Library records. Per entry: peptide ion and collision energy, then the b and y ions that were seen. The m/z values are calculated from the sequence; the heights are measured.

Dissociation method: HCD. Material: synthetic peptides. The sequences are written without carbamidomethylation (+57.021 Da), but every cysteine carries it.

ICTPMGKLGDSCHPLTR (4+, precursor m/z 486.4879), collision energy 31
{175.119, 6} (y1)
{243.655, 12} (y4^2)
{274.122, 14} (b2)
{276.167, 3} (y2)
{312.185, 6} (y5^2)
{375.170, 3} (b3)
{389.251, 4} (y3)
{392.200, 1} (y6^2)
{435.716, 13} (y7^2)
{447.563, 2} (y12^3)
{486.303, 100} (y4)
{491.243, 9} (y13^3)
{493.230, 3} (y8^2)
{521.740, 20} (y9^2)
{523.594, 67} (y14^3)
{557.276, 34} (y15^3)
{578.282, 20} (y10^2)
{610.620, 14} (y16^3)
{623.362, 8} (y5)
{642.330, 6} (y11^2)
{670.841, 29} (y12^2)
{736.361, 17} (y13^2)
{783.393, 2} (y6)
{784.887, 44} (y14^2)
{870.425, 6} (y7)
{985.452, 2} (y8)
{1042.474, 8} (y9)
{1155.557, 5} (y10)

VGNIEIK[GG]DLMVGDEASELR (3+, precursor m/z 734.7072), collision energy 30
{157.097, 6} (b2)
{175.119, 5} (y1)
{271.140, 23} (b3)
{288.203, 8} (y2)
{384.224, 8} (b4)
{417.246, 2} (y3)
{488.241, 4} (y9^2)
{504.278, 12} (y4)
{513.267, 10} (b5)
{548.803, 1} (b9^2)
{575.315, 19} (y5)
{626.351, 9} (b6)
{704.357, 18} (y6)
{788.885, 6} (y13^2)
{819.384, 17} (y7)
{845.427, 4} (y14^2)
{868.489, 3} (b7)
{876.406, 100} (y8)
{909.949, 2} (y15^2)
{966.491, 3} (y16^2)
{975.474, 41} (y9)
{983.516, 5} (b8)
{1096.600, 5} (b9)
{1106.515, 15} (y10)
{1219.599, 4} (y11)
{1227.640, 7} (b10)
{1334.626, 5} (y12)
{1576.764, 1} (y13)

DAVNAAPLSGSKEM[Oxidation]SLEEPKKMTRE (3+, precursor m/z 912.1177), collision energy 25
{187.071, 8} (b2)
{286.140, 8} (b3)
{471.220, 16} (b5)
{542.257, 12} (b6)
{948.464, 4} (y16^2)
{991.980, 4} (y17^2)
{1097.048, 100} (y19^2)
{1132.567, 28} (y20^2)
{1168.085, 8} (y21^2)
{1225.107, 12} (y22^2)

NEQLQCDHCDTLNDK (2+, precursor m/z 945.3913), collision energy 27
{147.113, 22} (y1)
{244.093, 24} (b2)
{262.140, 41} (y2)
{372.151, 100} (b3)
{376.183, 58} (y3)
{485.235, 58} (b4)
{489.267, 29} (y4)
{590.314, 86} (y5)
{613.294, 17} (b5)
{701.262, 4} (b11^2)
{703.277, 15} (y11^2)
{705.341, 19} (y6)
{759.819, 40} (y12^2)
{773.325, 13} (b6)
{823.849, 82} (y13^2)
{865.372, 46} (y7)
{872.339, 40} (b14^2)
{888.352, 49} (b7)
{1002.431, 53} (y8)
{1025.411, 29} (b8)
{1117.458, 31} (y9)
{1185.441, 13} (b9)
{1277.489, 63} (y10)
{1300.468, 45} (b10)
{1401.516, 11} (b11)
{1405.547, 43} (y11)
{1514.600, 20} (b12)
{1518.631, 20} (y12)
{1628.643, 9} (b13)

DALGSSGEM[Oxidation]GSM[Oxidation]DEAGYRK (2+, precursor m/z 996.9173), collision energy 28
{187.071, 16} (b2)
{300.155, 16} (b3)
{303.214, 11} (y2)
{357.177, 18} (b4)
{444.209, 8} (b5)
{466.277, 7} (y3)
{523.299, 34} (y4)
{531.241, 5} (b6)
{594.336, 29} (y5)
{638.768, 4} (y11^2)
{717.305, 10} (b8)
{723.378, 55} (y6)
{731.800, 15} (y13^2)
{775.317, 32} (y14^2)
{818.833, 33} (y15^2)
{838.405, 15} (y7)
{847.343, 100} (y16^2)
{864.340, 8} (b9)
{903.885, 62} (y17^2)
{939.404, 74} (y18^2)
{985.441, 8} (y8)
{1072.473, 11} (y9)
{1129.494, 36} (y10)
{1270.456, 12} (b13)
{1276.530, 26} (y11)
{1405.572, 8} (y12)
{1462.594, 30} (y13)
{1470.536, 4} (b15)
{1549.626, 18} (y14)
{1636.658, 4} (y15)
{1693.679, 19} (y16)

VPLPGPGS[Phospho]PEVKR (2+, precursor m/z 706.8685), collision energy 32
{175.119, 26} (y1)
{197.128, 52} (b2)
{303.214, 5} (y2)
{310.213, 13} (b3)
{464.287, 4} (b5)
{475.229, 11} (y8^2)
{552.266, 100} (y10^2)
{608.808, 11} (y11^2)
{628.378, 41} (y5)
{657.334, 22} (y12^2)
{949.450, 7} (y8)
{1103.525, 36} (y10)

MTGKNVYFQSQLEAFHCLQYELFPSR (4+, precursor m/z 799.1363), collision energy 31
{175.119, 18} (y1)
{180.106, 4} (y3^2)
{233.095, 17} (b2)
{253.640, 3} (y4^2)
{262.151, 4} (y2)
{316.165, 2} (b6^2)
{359.204, 100} (y3)
{397.697, 3} (b7^2)
{418.212, 6} (b4)
{471.231, 9} (b8^2)
{506.272, 78} (y4)
{532.255, 8} (b5)
{535.260, 7} (b9^2)
{578.776, 8} (b10^2)
{619.356, 70} (y5)
{631.323, 33} (b6)
{642.806, 3} (b11^2)
{699.348, 4} (b12^2)
{725.351, 43} (y11^2)
{748.399, 48} (y6)
{794.387, 51} (b7)
{798.885, 12} (y12^2)
{799.388, 37} (b14^2)
{834.404, 16} (y13^2)
{898.925, 29} (y14^2)
{911.462, 52} (y7)
{941.455, 28} (b8)
{955.467, 33} (y15^2)
{1019.496, 9} (y16^2)
{1021.499, 12} (y25^3)
{1039.521, 25} (y8)
{1063.012, 34} (y17^2)
{1069.514, 12} (b9)
{1078.009, 4} (b18^2)
{1127.042, 5} (y18^2)
{1142.038, 7} (b19^2)
{1152.605, 22} (y9)
{1156.546, 3} (b10)
{1200.576, 6} (y19^2)
{1284.604, 4} (b11)
{1312.635, 33} (y10)
{1449.694, 20} (y11)
{1596.763, 7} (y12)
{1597.768, 7} (b14)
{1667.800, 4} (y13)

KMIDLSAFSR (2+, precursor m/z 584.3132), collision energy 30
{175.119, 7} (y1)
{260.143, 21} (b2)
{262.151, 4} (y2)
{373.227, 20} (b3)
{409.219, 6} (y3)
{480.257, 11} (y4)
{488.254, 19} (b4)
{520.266, 2} (y9^2)
{567.289, 42} (y5)
{601.338, 10} (b5)
{680.373, 44} (y6)
{688.370, 2} (b6)
{759.407, 2} (b7)
{795.400, 67} (y7)
{906.475, 2} (b8)
{908.484, 100} (y8)
{1039.524, 70} (y9)

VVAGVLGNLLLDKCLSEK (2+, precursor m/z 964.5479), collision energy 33
{147.113, 14} (y1)
{199.144, 40} (b2)
{270.181, 14} (b3)
{276.155, 6} (y2)
{327.203, 100} (b4)
{363.187, 21} (y3)
{426.271, 30} (b5)
{476.271, 9} (y4)
{539.355, 7} (b6)
{636.302, 27} (y5)
{666.863, 3} (y11^2)
{695.374, 10} (y12^2)
{710.420, 4} (b8)
{751.916, 26} (y13^2)
{764.397, 54} (y6)
{801.450, 6} (y14^2)
{823.504, 11} (b9)
{829.961, 17} (y15^2)
{865.479, 34} (y16^2)
{879.424, 34} (y7)
{915.014, 6} (y17^2)
{992.508, 48} (y8)
{1105.592, 52} (y9)
{1218.676, 21} (y10)
{1332.719, 22} (y11)
{1389.741, 79} (y12)
{1502.825, 66} (y13)
{1601.893, 5} (y14)
{1658.915, 10} (y15)
{1729.952, 13} (y16)